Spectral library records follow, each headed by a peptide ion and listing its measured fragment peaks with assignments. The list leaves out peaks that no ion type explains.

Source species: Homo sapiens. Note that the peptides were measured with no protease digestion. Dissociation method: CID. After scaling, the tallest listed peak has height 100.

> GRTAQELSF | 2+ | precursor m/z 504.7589
166.087	23	y1
201.123	2	LS internal
235.108	6	y2-H2O
253.118	54	y2
348.193	3	y3-H2O
366.201	5	y3
370.189	2	b7-NH3++
378.704	8	b7++
386.215	3	b4
413.215	16	b8-H2O++
413.708	12	b8-NH3++
422.220	59	b8++
477.231	4	y4-H2O
495.755	4	precursor-H2O++
496.253	5	precursor-H2O++ iso1
514.274	19	b5
643.316	20	b6
756.401	100	b7
795.388	4	y7
825.422	5	b8-H2O
843.433	72	b8
Conf.: 99%